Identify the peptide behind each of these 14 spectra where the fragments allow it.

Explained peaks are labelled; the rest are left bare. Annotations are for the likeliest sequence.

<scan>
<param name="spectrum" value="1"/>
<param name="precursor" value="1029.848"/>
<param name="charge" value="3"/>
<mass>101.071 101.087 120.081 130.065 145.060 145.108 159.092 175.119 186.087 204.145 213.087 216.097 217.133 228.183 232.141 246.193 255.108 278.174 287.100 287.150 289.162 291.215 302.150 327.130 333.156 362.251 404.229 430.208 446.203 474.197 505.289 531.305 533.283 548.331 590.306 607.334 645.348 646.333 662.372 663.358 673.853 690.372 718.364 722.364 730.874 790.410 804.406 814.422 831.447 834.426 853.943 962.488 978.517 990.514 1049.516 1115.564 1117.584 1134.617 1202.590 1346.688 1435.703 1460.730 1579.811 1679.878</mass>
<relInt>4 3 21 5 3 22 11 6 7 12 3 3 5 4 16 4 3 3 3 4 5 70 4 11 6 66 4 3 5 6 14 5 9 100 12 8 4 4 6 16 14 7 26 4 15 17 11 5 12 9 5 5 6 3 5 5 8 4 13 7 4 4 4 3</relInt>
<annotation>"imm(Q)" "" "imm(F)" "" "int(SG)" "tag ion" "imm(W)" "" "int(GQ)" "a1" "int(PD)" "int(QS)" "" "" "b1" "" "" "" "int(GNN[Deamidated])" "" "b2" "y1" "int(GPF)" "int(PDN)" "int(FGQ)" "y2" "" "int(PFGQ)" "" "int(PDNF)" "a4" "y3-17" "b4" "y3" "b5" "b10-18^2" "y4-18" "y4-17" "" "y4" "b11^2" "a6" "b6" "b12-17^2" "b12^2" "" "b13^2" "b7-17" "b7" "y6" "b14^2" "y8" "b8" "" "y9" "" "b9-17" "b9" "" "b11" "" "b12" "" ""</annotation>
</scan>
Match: [iTRAQ4plex]-SGPFGQIFRPDNFVFGQSGAGNN[Deamidated]WAK[iTRAQ4plex] (highly likely) or [iTRAQ4plex]-SGPFGQIFRPDNFVFGQSGAGN[Deamidated]NWAK[iTRAQ4plex] (less likely)
PTMs: an iTRAQ 4-plex tag on the N-terminus, deamidation on N23 and an iTRAQ 4-plex tag on K26
Share of listed intensity explained: 85%
Cleavages seen: 19 of 25
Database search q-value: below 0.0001
Precursor neutral mass: 3086.522 Da

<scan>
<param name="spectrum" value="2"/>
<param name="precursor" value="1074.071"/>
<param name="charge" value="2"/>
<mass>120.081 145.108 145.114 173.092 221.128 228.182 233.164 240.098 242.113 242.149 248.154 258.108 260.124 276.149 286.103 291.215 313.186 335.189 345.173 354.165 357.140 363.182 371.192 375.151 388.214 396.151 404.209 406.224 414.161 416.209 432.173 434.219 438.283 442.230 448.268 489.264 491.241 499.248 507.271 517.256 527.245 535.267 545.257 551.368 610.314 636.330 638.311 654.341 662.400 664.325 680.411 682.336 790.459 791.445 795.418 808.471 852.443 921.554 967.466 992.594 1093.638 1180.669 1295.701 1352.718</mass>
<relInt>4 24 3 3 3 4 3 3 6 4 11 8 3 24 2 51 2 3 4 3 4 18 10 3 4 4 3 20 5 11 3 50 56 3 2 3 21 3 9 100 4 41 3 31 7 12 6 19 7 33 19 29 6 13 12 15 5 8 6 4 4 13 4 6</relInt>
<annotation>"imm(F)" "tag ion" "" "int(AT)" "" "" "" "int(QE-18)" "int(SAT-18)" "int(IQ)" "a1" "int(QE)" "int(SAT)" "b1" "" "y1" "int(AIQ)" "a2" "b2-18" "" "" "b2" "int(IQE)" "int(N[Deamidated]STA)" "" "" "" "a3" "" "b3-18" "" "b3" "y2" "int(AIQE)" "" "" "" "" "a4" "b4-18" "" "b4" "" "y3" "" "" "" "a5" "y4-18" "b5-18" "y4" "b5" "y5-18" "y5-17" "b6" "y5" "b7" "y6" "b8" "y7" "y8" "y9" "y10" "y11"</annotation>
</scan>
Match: [iTRAQ4plex]-MSATFIGN[Deamidated]STAIQELFK[iTRAQ4plex] (almost certain)
PTMs: an iTRAQ 4-plex tag on the N-terminus, deamidation on N8 and an iTRAQ 4-plex tag on K17
Share of listed intensity explained: 87%
Cleavages seen: 16 of 16
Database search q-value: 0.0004
Precursor neutral mass: 2146.127 Da

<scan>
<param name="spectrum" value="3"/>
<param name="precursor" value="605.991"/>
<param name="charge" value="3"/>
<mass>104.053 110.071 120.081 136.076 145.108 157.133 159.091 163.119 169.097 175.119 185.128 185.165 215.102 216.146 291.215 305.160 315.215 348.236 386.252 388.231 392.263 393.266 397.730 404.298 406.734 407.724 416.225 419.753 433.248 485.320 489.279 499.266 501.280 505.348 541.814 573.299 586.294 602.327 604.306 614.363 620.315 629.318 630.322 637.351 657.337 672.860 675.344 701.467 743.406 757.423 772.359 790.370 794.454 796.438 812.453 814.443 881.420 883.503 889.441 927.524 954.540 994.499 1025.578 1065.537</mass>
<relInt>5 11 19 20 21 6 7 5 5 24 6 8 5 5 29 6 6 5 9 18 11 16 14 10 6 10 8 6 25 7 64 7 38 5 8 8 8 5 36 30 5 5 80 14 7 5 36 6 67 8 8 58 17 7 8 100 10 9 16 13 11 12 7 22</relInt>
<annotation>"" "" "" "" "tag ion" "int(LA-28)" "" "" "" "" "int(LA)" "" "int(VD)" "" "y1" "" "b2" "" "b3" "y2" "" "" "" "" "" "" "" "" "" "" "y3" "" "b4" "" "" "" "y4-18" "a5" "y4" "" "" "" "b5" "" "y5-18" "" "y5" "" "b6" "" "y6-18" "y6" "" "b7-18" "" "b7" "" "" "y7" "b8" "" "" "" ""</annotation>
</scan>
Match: [iTRAQ4plex]-GLADELALVDADTN[Ammonia-loss]K[iTRAQ4plex] (more likely than not)
Precursor neutral mass: 1814.951 Da

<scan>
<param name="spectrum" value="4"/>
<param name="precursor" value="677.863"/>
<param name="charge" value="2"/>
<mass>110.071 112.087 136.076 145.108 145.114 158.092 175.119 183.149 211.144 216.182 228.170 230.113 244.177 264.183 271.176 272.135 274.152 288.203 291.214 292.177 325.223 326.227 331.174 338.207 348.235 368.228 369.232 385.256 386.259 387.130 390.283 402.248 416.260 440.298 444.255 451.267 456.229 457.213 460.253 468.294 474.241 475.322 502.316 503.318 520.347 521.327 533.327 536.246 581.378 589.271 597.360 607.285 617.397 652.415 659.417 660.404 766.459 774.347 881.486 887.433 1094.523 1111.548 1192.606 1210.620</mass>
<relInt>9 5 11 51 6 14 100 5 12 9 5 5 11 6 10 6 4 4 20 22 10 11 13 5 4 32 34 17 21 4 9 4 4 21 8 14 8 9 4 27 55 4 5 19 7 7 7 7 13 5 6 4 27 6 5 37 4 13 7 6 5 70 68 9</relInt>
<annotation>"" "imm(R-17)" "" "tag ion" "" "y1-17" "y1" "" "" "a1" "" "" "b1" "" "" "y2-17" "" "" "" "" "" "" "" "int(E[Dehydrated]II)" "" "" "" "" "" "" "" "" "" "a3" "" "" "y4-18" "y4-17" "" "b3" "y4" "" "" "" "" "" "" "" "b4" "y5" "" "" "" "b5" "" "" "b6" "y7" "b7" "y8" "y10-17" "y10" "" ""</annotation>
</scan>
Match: [iTRAQ4plex]-VE[Dehydrated]IIANDQGNR (highly likely)
PTMs: an iTRAQ 4-plex tag on the N-terminus and dehydration on E2
Share of listed intensity explained: 46%
Cleavages seen: 7 of 10
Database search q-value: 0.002
Precursor neutral mass: 1353.711 Da

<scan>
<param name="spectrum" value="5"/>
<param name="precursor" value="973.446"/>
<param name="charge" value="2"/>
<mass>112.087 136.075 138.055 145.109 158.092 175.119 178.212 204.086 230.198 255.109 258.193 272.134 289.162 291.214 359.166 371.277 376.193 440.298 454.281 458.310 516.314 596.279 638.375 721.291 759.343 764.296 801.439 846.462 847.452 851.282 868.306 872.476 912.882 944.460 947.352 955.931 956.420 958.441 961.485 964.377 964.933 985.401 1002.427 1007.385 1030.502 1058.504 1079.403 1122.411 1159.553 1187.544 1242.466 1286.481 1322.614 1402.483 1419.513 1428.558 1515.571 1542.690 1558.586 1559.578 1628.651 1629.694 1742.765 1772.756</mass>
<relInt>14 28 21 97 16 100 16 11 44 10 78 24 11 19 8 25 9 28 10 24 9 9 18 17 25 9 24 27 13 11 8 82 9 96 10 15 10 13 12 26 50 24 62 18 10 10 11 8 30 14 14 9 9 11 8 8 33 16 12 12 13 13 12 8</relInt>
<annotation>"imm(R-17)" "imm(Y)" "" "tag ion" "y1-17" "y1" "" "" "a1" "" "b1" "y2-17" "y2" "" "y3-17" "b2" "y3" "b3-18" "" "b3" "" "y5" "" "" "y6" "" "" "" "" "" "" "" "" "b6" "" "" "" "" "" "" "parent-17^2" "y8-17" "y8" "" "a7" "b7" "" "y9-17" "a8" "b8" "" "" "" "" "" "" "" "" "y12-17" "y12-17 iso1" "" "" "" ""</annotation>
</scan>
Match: [iTRAQ4plex]-LISWYDNEYGYSNR + a sodium ion in place of a proton (+21.982 Da) (site open) (highly likely)
Precursor neutral mass: 1944.877 Da

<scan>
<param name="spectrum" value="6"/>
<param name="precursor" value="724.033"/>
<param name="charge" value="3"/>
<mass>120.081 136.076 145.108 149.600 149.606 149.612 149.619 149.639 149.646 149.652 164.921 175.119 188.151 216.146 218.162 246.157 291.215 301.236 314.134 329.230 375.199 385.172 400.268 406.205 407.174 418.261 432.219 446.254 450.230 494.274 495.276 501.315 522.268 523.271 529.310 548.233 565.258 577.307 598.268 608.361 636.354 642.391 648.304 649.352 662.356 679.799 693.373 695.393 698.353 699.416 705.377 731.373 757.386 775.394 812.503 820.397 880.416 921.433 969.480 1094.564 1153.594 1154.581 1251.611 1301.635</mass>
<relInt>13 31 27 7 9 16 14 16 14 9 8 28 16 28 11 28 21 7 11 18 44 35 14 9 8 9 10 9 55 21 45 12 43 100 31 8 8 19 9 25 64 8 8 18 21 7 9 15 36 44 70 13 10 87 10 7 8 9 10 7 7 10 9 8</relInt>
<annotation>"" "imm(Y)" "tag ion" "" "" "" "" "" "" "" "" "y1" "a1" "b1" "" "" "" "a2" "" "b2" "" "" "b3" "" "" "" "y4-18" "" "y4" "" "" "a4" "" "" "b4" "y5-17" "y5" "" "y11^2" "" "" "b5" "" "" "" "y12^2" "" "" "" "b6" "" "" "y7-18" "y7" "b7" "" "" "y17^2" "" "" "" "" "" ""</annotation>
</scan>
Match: [iTRAQ4plex]-AIAELGIYPAVDPLDSTSR plus a calcium ion in place of two protons (+37.947 Da), site not determined (highly likely)
Precursor neutral mass: 2169.077 Da

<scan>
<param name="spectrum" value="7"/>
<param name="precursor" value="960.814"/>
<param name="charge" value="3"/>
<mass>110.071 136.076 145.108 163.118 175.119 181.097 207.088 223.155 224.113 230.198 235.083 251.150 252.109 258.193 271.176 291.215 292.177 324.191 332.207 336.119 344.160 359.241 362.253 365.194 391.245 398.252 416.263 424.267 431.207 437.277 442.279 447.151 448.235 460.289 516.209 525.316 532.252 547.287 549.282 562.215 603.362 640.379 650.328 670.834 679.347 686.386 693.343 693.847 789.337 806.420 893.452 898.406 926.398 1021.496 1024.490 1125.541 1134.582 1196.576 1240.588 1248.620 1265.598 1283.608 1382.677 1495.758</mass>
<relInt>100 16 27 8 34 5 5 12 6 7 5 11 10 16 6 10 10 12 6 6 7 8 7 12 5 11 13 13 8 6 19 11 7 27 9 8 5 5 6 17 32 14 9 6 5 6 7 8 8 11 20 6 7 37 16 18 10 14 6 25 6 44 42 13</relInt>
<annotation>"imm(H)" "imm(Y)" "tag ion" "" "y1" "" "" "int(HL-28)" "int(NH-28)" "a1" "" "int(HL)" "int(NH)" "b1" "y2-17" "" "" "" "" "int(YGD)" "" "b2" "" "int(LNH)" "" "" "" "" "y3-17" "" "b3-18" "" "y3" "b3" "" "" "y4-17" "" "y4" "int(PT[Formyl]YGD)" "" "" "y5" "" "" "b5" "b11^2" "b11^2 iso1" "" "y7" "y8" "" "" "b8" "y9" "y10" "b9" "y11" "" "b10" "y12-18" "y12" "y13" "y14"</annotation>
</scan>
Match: [iTRAQ4plex]-LTTPT[Formyl]YGDLNHLVSATMSGVTTC[Carbamidomethyl]LR (more likely than not)
Precursor neutral mass: 2879.420 Da

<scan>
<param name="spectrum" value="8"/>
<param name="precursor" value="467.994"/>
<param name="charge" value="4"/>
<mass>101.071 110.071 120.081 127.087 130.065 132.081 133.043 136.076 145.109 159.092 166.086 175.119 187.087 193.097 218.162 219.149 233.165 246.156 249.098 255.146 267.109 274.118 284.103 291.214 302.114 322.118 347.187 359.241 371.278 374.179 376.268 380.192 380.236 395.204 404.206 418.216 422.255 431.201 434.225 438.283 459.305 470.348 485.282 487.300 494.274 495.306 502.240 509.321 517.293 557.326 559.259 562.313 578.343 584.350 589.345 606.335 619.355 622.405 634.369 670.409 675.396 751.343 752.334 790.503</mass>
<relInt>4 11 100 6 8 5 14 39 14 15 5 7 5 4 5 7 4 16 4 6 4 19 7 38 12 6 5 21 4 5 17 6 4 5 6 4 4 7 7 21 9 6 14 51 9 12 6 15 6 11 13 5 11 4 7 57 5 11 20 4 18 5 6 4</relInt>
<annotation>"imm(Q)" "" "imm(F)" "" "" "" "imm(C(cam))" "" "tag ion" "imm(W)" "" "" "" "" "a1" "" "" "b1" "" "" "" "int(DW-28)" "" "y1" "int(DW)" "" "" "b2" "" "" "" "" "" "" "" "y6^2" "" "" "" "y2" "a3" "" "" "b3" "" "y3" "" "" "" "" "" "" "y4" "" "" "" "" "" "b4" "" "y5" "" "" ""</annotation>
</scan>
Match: [iTRAQ4plex]-TIQFVDWC[Carbamidomethyl]PT[Dehydrated]GFK[iTRAQ4plex] (highly likely)
PTMs: an iTRAQ 4-plex tag on the N-terminus, carbamidomethylation on C8, dehydration on T10 and an iTRAQ 4-plex tag on K13
Share of listed intensity explained: 51%
Cleavages seen: 10 of 12
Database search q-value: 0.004
Precursor neutral mass: 1867.947 Da

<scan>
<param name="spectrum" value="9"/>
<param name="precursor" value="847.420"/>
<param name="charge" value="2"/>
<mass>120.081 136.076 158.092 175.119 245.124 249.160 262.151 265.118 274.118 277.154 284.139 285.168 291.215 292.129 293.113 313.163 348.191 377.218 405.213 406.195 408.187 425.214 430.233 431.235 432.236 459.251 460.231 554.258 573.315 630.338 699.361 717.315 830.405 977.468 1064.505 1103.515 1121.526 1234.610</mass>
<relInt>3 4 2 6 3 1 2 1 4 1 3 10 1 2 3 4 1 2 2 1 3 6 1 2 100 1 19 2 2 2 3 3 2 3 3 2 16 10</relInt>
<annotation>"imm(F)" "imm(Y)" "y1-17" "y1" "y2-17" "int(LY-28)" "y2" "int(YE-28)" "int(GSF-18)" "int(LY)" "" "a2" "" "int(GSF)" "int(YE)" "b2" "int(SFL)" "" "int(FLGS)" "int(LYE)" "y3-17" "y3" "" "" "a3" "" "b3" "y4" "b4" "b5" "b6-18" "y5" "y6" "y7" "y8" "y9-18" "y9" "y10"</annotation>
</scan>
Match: [iTRAQ4plex]-D[Dehydrated]AFLGSFLYEYSR (highly likely)
PTMs: an iTRAQ 4-plex tag on the N-terminus and dehydration on D1
Share of listed intensity explained: 96%
Cleavages seen: 11 of 12
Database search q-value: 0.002
Precursor neutral mass: 1692.825 Da

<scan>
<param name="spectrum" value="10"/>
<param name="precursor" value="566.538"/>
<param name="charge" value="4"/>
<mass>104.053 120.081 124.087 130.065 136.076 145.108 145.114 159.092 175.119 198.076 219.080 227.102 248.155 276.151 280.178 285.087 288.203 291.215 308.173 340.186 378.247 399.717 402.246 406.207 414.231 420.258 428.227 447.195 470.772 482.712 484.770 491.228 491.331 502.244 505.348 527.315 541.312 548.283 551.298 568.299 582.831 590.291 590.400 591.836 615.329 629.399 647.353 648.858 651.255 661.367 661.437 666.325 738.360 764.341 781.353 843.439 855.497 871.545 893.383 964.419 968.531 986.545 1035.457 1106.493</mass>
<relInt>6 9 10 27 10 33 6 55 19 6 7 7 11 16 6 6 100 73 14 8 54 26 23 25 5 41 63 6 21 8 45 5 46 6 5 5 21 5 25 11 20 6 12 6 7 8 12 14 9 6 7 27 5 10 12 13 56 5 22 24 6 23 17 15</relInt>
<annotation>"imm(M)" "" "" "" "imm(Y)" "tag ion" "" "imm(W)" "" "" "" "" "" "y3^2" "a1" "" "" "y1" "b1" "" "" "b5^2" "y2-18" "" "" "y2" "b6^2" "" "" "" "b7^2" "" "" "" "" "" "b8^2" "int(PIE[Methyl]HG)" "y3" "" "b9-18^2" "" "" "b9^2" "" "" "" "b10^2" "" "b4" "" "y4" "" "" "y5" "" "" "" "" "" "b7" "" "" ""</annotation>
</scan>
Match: [iTRAQ4plex]-YPIE[Methyl]HGIITNWDDMEK[iTRAQ4plex] (highly likely)
PTMs: an iTRAQ 4-plex tag on the N-terminus, methylation on E4 and an iTRAQ 4-plex tag on K16
Share of listed intensity explained: 45%
Cleavages seen: 13 of 15
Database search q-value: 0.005
Precursor neutral mass: 2262.123 Da

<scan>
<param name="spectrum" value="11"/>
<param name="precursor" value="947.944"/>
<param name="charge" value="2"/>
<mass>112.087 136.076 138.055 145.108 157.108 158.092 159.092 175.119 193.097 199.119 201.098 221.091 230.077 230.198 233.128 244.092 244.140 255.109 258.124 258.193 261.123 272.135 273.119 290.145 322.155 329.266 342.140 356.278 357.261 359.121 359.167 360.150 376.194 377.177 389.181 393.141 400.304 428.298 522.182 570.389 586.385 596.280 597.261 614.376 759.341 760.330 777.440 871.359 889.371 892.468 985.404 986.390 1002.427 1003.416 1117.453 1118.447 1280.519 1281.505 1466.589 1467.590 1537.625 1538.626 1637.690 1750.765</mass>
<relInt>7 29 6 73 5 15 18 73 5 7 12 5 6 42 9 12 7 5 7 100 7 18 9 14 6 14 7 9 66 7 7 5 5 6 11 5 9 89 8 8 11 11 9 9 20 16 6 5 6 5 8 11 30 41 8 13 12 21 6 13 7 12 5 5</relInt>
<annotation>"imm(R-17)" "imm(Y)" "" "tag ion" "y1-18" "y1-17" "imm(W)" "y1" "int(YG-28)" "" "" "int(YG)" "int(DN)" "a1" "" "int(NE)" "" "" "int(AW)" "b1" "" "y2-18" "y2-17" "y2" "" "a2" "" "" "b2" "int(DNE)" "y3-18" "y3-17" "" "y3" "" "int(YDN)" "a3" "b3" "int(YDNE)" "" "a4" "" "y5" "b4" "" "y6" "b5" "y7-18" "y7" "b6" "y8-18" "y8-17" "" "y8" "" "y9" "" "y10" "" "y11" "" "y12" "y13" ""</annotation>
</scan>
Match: [iTRAQ4plex]-LVAWYDNEYGYSN[Deamidated]R (almost certain)
PTMs: an iTRAQ 4-plex tag on the N-terminus and deamidation on N13
Share of listed intensity explained: 81%
Cleavages seen: 12 of 13
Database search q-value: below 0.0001
Precursor neutral mass: 1893.873 Da

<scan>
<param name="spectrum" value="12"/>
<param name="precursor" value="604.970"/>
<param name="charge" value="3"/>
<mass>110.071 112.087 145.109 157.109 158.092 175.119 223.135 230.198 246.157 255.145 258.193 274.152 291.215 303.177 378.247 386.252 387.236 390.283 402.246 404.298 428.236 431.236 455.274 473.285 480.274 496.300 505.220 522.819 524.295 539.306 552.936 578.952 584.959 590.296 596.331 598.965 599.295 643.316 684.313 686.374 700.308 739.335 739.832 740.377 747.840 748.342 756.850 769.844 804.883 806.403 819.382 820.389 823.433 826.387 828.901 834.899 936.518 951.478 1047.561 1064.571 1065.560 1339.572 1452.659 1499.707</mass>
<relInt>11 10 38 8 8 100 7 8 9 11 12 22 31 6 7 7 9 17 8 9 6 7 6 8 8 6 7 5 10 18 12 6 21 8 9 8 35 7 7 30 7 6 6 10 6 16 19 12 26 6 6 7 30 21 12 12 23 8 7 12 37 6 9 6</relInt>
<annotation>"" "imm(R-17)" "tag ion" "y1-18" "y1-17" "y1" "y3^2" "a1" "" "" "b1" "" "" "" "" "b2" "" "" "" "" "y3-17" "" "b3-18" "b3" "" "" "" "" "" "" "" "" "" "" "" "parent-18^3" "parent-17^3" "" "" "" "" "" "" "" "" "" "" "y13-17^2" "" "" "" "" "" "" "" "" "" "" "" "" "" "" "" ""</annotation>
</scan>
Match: [iTRAQ4plex]-LQSIGTENTEENRR and a sodium ion in place of a proton (+21.982 Da), position not fixed by the fragments (about even)
Precursor neutral mass: 1811.888 Da

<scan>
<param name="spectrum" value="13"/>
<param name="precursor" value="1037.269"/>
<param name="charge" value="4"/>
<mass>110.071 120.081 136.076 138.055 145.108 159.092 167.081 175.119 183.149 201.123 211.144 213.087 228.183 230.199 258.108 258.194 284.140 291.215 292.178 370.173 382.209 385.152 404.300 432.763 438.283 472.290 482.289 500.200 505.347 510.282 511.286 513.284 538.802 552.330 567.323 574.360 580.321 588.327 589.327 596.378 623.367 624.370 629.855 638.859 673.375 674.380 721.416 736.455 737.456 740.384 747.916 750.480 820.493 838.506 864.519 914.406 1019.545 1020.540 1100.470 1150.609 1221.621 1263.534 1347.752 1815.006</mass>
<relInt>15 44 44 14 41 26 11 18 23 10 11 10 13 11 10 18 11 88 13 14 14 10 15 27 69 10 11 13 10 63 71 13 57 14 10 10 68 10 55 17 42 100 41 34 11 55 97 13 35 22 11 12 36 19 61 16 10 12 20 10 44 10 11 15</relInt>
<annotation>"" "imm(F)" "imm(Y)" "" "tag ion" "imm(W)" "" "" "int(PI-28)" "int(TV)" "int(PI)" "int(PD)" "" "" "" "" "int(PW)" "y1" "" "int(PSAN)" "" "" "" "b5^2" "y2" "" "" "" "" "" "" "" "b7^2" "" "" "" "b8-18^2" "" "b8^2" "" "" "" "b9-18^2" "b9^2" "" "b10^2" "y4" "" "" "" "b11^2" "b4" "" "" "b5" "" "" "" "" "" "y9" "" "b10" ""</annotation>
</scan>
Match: [iTRAQ4plex]-K[iTRAQ4plex]IGYNPDTVAFVPISGWN[Deamidated]GDNM[Oxidation]LEPSANMPWFK[iTRAQ4plex] at M+1 (more likely than not) or [iTRAQ4plex]-K[iTRAQ4plex]IGYNPDTVAFVPISGWNGDN[Deamidated]M[Oxidation]LEPSANMPWFK[iTRAQ4plex] at M+1 (less likely) or [iTRAQ4plex]-K[iTRAQ4plex]IGYNPDTVAFVPISGWNGDNM[Oxidation]LEPSANMPWFK[iTRAQ4plex] at M+2 (less likely)
Precursor neutral mass: 4145.047 Da (M+1 peak)

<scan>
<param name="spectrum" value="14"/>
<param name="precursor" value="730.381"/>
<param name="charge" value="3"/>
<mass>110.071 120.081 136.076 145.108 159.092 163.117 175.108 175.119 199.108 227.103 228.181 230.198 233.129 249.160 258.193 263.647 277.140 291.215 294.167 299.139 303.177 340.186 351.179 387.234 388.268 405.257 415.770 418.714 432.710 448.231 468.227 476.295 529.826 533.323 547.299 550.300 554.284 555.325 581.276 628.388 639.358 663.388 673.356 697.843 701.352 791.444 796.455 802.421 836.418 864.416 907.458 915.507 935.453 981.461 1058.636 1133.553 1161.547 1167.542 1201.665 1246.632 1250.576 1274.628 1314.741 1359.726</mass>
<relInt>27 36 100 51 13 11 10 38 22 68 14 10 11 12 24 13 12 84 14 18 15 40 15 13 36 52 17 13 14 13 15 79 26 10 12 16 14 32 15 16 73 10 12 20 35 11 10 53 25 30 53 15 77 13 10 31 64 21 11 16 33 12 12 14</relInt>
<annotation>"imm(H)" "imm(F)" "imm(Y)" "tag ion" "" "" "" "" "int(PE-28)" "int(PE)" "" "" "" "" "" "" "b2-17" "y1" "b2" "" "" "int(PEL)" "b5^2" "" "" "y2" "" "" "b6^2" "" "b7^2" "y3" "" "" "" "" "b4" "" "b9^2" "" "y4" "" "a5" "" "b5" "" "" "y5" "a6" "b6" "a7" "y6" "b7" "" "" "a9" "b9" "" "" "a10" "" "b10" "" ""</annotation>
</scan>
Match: RHPYFYAPELLYYANK[iTRAQ4plex] (almost certain)
PTMs: an iTRAQ 4-plex tag on K16
Share of listed intensity explained: 67%
Cleavages seen: 12 of 15
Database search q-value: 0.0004
Precursor neutral mass: 2188.121 Da

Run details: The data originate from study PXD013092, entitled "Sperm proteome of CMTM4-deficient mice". Sample origin: Mus musculus. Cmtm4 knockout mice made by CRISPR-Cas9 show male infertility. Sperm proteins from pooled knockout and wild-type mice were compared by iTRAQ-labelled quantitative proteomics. Sample details: material: sperm; itraq mix: Cmtm4 knockout and wild type. Peptides were produced with trypsin as the protease. Measured on Q Exactive.